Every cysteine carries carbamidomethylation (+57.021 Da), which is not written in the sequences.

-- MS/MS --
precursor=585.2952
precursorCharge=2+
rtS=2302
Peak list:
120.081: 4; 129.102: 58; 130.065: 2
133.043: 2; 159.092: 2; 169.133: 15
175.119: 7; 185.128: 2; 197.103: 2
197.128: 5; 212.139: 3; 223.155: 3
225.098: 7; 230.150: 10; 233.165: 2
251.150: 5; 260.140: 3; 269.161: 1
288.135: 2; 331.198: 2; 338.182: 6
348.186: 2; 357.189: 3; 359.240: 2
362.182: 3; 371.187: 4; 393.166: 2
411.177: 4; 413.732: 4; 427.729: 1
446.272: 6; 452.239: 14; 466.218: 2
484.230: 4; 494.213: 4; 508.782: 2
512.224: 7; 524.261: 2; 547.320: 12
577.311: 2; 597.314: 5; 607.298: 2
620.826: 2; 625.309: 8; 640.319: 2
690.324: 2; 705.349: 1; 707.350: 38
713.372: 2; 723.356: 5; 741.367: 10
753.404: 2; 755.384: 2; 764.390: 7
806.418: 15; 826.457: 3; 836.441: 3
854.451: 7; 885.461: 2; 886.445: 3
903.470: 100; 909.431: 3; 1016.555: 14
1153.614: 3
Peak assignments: nothing assigned
Proposed peptide: unassigned

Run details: The sample was prepared from Dicentrarchus labrax. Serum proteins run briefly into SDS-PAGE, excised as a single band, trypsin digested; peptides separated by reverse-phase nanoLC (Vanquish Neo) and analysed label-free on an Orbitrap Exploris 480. Conditions of this sample: material: blood serum. The protein sample was treated with trypsin for digestion. Spectrometer: Orbitrap Exploris 480.